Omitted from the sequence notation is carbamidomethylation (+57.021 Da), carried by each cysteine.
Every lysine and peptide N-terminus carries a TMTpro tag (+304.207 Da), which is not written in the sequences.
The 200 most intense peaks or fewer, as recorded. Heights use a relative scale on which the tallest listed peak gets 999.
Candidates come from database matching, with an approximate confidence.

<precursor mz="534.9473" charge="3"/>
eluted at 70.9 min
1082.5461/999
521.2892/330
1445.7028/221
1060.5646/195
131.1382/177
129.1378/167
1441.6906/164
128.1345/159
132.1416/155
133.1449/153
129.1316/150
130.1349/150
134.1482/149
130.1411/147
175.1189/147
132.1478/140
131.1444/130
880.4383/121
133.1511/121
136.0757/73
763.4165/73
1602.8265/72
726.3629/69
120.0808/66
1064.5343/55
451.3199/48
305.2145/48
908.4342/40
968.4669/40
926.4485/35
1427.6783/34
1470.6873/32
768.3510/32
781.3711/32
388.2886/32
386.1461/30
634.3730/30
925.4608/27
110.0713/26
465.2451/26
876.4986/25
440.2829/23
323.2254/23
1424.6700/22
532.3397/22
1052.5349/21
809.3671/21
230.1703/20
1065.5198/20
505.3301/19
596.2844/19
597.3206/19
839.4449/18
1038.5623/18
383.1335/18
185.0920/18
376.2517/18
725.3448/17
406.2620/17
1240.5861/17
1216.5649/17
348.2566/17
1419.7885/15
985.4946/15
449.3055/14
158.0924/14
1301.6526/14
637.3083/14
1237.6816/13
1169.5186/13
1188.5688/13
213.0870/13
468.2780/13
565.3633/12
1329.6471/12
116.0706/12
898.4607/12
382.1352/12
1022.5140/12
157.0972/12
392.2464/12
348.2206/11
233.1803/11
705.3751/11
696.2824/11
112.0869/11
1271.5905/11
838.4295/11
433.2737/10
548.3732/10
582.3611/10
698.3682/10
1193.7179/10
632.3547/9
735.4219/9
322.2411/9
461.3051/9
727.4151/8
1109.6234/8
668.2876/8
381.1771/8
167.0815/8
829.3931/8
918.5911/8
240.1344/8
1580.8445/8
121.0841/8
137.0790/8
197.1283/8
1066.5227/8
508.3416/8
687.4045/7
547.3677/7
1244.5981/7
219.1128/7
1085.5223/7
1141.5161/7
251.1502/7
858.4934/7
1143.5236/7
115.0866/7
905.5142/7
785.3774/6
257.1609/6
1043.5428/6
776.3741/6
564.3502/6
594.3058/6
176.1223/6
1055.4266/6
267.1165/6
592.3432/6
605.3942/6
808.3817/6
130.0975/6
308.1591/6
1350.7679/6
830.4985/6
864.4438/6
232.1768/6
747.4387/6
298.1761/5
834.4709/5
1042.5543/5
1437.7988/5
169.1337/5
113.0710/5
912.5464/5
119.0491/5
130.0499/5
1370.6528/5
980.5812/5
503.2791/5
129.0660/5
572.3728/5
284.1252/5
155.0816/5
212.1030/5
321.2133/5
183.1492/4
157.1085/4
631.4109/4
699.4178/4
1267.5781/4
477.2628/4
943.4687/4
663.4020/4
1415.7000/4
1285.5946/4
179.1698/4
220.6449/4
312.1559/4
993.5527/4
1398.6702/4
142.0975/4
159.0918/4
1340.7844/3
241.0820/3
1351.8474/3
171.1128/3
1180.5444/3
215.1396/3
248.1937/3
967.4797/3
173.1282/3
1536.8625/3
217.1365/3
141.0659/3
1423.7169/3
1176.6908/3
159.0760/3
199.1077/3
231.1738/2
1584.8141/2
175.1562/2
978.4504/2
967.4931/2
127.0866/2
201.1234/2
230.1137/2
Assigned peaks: no ion series assigned
Candidate: unknown

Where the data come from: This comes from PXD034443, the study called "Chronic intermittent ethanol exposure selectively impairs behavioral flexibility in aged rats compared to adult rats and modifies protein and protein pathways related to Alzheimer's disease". Biological source: Rattus norvegicus. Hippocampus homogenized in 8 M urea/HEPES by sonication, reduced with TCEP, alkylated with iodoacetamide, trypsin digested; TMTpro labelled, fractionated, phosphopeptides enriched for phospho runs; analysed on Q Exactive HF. Sample conditions: material: hippocampus; time: aged (70 weeks old at start); tmt mix: ethanol gavage and water gavage rats; fraction: 4. The digest was prepared with trypsin. Mass spectrometer: Q Exactive HF.